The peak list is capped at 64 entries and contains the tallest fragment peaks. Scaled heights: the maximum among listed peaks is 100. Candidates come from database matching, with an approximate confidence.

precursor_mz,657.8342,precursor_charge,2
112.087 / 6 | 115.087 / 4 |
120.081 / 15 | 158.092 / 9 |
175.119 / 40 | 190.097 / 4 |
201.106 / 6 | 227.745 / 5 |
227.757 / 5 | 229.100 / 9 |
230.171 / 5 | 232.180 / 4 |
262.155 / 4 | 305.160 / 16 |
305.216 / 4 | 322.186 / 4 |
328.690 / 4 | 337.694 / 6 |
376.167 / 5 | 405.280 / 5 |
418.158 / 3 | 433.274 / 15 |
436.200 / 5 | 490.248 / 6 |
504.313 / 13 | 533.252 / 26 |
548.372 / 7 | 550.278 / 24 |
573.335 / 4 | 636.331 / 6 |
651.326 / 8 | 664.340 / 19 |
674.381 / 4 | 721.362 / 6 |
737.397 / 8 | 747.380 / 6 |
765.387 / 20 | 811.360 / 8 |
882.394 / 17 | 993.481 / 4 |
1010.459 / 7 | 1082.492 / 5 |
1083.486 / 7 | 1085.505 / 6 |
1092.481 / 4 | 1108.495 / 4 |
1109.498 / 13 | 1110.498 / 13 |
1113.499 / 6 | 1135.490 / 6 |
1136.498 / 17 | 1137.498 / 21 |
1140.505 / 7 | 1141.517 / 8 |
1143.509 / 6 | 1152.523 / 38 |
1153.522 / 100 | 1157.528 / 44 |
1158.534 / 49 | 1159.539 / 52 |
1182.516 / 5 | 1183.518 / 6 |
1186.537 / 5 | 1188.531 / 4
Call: (+304.21)-QAC(+57.02)TPMFR (0.99)
Modified residues: a TMTpro tag on the N-terminus and carbamidomethylation on C3
Elemental formula: C50[13C]7H92N14[15N]2O15S2
Monoisotopic mass: 1313.6545 Da
Explained intensity: 34%
Bond coverage: 6 of 7
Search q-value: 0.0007
Source protein: Serine hydroxymethyltransferase, mitochondrial (SHMT2, P34897)
Protein positions: 341-348
Precursor neutral mass: 1313.654 Da
Fragment matches:
* 175.119 = y1
* 533.252 = y4-NH3
* 550.278 = y4
* 765.387 = b4
* 664.340 = b3
* 882.394 = y7
* 305.160 = y2-NH3
* 433.274 = b1
* 120.081 = imm. F
* 504.313 = b2
* 158.092 = y1-NH3
* 811.360 = y6
* 651.326 = y5
* 737.397 = a4
* 112.087 = imm. R-NH3
* 747.380 = b4-H2O
* 376.167 = internal-PMF
* 405.280 = a1
* 436.200 = y3-NH3
* 305.216 = cleaved tag
* 322.186 = y2
* 993.481 = b6

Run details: The sample material stems from Homo sapiens. The sample: material: cells. Protease used: trypsin. Fragmentation: HCD.